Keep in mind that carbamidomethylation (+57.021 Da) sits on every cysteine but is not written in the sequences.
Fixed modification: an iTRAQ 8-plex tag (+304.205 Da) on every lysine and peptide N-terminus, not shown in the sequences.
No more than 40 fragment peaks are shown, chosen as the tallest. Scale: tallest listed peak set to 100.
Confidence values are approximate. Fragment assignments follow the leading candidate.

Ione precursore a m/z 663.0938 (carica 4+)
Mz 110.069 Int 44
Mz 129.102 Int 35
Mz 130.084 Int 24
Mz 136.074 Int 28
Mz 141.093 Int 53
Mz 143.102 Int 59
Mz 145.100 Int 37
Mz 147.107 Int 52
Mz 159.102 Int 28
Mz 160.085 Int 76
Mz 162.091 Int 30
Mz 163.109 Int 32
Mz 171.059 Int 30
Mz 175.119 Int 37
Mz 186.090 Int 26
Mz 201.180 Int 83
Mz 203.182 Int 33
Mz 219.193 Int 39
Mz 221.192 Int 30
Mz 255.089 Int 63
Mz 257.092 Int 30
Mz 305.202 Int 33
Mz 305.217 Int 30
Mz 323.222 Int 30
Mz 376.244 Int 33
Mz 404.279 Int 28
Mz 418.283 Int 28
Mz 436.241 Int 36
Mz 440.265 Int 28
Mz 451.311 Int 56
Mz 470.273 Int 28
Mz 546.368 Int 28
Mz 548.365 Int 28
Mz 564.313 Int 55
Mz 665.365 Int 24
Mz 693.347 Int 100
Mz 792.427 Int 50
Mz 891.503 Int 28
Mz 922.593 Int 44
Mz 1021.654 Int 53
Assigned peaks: 175.119 = y1; 470.273 = y6++; 564.313 = b2; 693.347 = b3; 792.427 = b4; 891.503 = b5; 665.365 = a3; 136.074 = imm Y
Best match: MQEVVANLQYDDGSGMKR (confidence 0.90)
Formula: C98[13C]14H185N31[15N]2O36S2; Error: -1.9 ppm; Backbone bonds with an ion: 6 of 17; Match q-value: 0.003; Taxon: Mus musculus; Neutral mass: 2648.346 Da; Order not shown by the fragments: M1-Q2, A6-D12, G13-K17

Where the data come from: The sample was sourced from Mus musculus. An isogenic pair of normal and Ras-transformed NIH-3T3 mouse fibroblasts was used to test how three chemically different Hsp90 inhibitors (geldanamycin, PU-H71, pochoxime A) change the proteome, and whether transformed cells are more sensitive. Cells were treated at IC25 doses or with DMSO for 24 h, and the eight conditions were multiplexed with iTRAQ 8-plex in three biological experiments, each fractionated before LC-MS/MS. Cell pellets after 24 h inhibitor or DMSO treatment; tryptic digestion, iTRAQ 8-plex labelling, peptide fractionation, LC-MS/MS on TripleTOF 5600, quantification with ProteinPilot. Conditions of this sample: material: cultured fibroblast cells; time: 24 h treatment; medium: DMEM with 10% fetal bovine serum; mixed in run: normal NIH-3T3 and Ras-transformed NIH-3T3 cells treated with vehicle (DMSO), geldanamycin, PU-H71 or pochoxime A. Proteolysis was carried out with trypsin. The instrument was TripleTOF 5600.